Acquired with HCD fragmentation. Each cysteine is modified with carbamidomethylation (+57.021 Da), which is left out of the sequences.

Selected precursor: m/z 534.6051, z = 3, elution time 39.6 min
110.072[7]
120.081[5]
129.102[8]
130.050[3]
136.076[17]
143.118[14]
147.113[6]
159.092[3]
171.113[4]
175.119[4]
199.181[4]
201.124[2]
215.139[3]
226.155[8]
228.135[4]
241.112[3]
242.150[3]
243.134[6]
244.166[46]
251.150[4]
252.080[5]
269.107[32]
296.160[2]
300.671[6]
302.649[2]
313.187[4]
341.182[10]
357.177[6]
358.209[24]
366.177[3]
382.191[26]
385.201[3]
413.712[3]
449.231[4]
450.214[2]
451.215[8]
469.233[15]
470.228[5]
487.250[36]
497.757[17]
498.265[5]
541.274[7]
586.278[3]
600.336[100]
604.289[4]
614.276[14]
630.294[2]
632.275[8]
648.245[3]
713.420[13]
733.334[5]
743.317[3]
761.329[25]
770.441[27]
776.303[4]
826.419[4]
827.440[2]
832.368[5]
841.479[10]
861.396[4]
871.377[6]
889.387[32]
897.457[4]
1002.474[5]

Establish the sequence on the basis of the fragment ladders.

For precursor m/z 534.6051 and charge 3+: neutral mass 1600.793 Da.

y-ion series, C-terminus onward, starting at 19.018 (water plus a proton):
y1 147.113: +128.095 = K
y2 244.166: +97.053 = P
y3 358.209: +114.043 = N
y4 487.250: +129.041 = E
y5 600.336: +113.086 = L/I
y6 713.420: +113.084 = L/I
y7 770.441: +57.021 = G
y8 841.479: +71.038 = A
Remainder from the last y ion to MH+: 760.32 = residues not identified by this step

b ions in order from the N-terminus, measured from a proton (1.007):
b2 269.107: +268.100 = a mass that would fit H + M
b3 382.191: +113.084 = L/I
b? 761.329: +379.138 = residues not identified by this step
b? 832.368: +71.039 = A
b? 889.387: +57.019 = G
b? 1002.474: +113.087 = L/I

Together the steps give [gap 268.100]L[gap 379.138]AGLLENPK, with each open stretch written as its mass. Each L may be isoleucine.

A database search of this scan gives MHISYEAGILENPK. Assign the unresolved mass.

268.100: MH, 268.099 by calculation
379.138: SYE, 379.138 by calculation
Total: 1600.792 Da calculated, 1600.793 Da from the precursor.

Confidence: almost certain, 99%
Labelled peaks:
| m/z | ion |
|---|---|
| 600.336 | y5 |
| 244.166 | y2 |
| 487.250 | y4 |
| 269.107 | b2 |
| 889.387 | b8 |
| 770.441 | y7 |
| 382.191 | b3 |
| 761.329 | b6 |
| 358.209 | y3 |
| 136.076 | Y immonium |
| 143.118 | int GI-CO |
| 614.276 | b5-H2O |
| 713.420 | y6 |
| 841.479 | y8 |
| 341.182 | y3-NH3 |
| 226.155 | y2-H2O |
| 451.215 | b4-H2O |
| 129.102 | y1-H2O |
| 110.072 | H immonium |
| 871.377 | b8-H2O |
| 147.113 | y1 |
| 243.134 | int LE |
| 357.177 | int LEN |
| 300.671 | y5²⁺ |
| 832.368 | b7 |
| 470.228 | y4-NH3 |
| 1002.474 | b9 |
| 733.334 | a6 |
| 861.396 | a8 |
| 251.150 | int HI |
| 171.113 | int GI |
| 242.150 | int AGI |
| 743.317 | b6-H2O |
| 215.139 | int LE-CO |
| 241.112 | a2 |
| 201.124 | int IS |